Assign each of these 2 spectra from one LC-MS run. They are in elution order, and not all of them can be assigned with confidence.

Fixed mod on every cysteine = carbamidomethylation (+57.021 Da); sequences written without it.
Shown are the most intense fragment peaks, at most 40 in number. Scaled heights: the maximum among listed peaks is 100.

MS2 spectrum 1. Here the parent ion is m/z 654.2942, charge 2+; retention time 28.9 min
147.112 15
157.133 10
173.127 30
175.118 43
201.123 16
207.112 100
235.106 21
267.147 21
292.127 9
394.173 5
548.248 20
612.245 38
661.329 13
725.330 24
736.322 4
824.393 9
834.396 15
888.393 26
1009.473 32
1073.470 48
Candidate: AYGGAYLAM[Oxidation]CSK (0.95)
Modifications: oxidation on M9
Calculated mass: 1306.5686 Da
Neutral mass: 1306.574 Da
Matched peaks:
y1	147.112
a2	207.112
b2	235.106
b3	292.127
y3	394.173
y5-CH4SO	548.248
y5	612.245
y6-CH4SO	661.329
y6	725.330
y7-CH4SO	824.393
y7	888.393
y10-CH4SO	1009.473
y10	1073.470

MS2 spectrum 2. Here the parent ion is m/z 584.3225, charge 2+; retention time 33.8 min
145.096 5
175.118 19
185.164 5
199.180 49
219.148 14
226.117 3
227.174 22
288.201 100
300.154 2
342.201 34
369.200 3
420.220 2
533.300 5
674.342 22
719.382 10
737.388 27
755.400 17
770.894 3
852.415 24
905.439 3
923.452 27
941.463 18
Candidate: unidentified
Neutral mass: 1166.630 Da

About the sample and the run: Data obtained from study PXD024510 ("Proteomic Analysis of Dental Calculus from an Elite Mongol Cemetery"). Conditions of this sample: organism: Homo sapiens; material: dental calculus (archaeological); extract: SP3 protein extraction, trypsin digest. Digestion protease: trypsin. What were the spectra measured on? Q Exactive.